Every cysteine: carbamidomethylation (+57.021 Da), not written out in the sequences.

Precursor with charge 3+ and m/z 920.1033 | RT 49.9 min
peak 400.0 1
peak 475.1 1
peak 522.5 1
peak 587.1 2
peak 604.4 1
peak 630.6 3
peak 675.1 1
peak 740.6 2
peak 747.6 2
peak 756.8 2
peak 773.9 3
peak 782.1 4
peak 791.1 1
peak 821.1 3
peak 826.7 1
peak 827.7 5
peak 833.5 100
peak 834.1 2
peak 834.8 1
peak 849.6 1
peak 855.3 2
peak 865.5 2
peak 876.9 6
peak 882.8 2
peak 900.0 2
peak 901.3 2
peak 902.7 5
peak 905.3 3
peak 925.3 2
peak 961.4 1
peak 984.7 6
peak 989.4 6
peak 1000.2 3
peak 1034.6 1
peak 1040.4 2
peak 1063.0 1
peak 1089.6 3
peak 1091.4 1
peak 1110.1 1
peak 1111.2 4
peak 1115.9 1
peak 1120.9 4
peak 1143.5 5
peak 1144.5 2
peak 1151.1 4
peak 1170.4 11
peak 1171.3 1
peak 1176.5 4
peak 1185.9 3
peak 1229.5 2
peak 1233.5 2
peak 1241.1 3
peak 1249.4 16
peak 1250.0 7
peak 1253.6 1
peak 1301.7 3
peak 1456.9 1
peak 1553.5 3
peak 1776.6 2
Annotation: y8 = 1089.6, y10++ +GL = 630.6, y21++ = 1249.4, y21+++ = 833.5, b20++ = 1176.5
Peptide: IFPNGDEQEPNEEGLKFYEDLFK
Chance of being right: 90%
Molecular formula: C126H180N28O42; Mass error: +2.6 ppm; Share of listed intensity explained: 47%; Bonds covered: 4 of 22; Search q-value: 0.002; From protein: 6-phospho-beta-glucosidase (C8U37_104112, A0A2T5INR2); Species: Trichococcus patagoniensis; Neutral mass: 2757.288 Da

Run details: The sample was obtained from Trichococcus patagoniensis. Sample details: strain: DSM 18806T; material: cells; treatment: growth at 30 °C; extract: French press lysate, in-gel tryptic digest; fraction: gel slice b. The protease here was trypsin. Instrument: LTQ Orbitrap, CID. Fragment masses are of low resolution, good to about 0.5 m/z.